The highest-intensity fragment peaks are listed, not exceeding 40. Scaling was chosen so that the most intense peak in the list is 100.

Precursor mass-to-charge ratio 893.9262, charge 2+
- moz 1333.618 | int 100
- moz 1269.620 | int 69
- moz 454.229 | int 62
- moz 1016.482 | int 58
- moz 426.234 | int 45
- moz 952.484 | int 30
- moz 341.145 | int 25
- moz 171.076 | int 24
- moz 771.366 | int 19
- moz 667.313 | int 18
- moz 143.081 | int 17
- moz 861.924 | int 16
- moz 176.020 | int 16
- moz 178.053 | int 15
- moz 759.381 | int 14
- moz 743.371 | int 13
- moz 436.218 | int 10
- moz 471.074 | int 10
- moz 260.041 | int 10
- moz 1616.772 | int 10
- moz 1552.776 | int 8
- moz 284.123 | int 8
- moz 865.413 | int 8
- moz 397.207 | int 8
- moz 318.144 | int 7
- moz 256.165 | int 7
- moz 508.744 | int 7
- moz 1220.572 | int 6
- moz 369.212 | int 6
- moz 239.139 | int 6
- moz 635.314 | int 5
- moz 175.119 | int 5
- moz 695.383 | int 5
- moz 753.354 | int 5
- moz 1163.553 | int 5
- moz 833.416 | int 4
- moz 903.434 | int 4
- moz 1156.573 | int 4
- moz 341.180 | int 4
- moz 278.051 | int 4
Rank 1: GP[Oxidation]P[Oxidation]GLP[Oxidation]GFP[Oxidation]GSP[Oxidation]GPM[Oxidation]GIR
How sure: 0.50
Could also be: GP[Oxidation]P[Oxidation]GLP[Oxidation]GFP[Oxidation]GSP[Oxidation]GP[Oxidation]MGIR (confidence 0.20)
Measured neutral mass: 1785.838 Da
Peak annotations (best match):
* 1333.62 = y13
* 1269.62 = y13-CH4SO
* 454.23 = b5
* 1016.48 = y10
* 426.23 = a5
* 952.48 = y10-CH4SO
* 341.15 = b4
* 171.08 = b2
* 771.37 = b8
* 667.31 = y13^2
* 143.08 = a2
* 861.92 = precursor-CH4SO^2
* 759.38 = y7
* 743.37 = a8
* 436.22 = b5-H2O
* 1616.77 = y16
* 1552.78 = y16-CH4SO
* 284.12 = b3
* 865.41 = y17^2
* 397.21 = int(P[Oxidation]P[Oxidation]GL)
* 318.14 = int(P[Oxidation]GF)
* 508.74 = y10^2
* 1220.57 = y12
* 635.31 = y13-CH4SO^2
* 175.12 = y1
* 695.38 = y7-CH4SO
* 753.35 = b8-H2O
* 1163.55 = y11
* 833.42 = y17-CH4SO^2
* 903.43 = y9
* 1156.57 = y12-CH4SO
* 341.18 = int(GLP[Oxidation]G)

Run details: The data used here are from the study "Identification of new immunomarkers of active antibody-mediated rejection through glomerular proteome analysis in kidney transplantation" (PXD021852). Material from Homo sapiens was analysed. Conditions of this sample: material: laser-microdissected glomeruli from FFPE kidney allograft biopsy. The digest was prepared with trypsin. The data come from Orbitrap Fusion Lumos.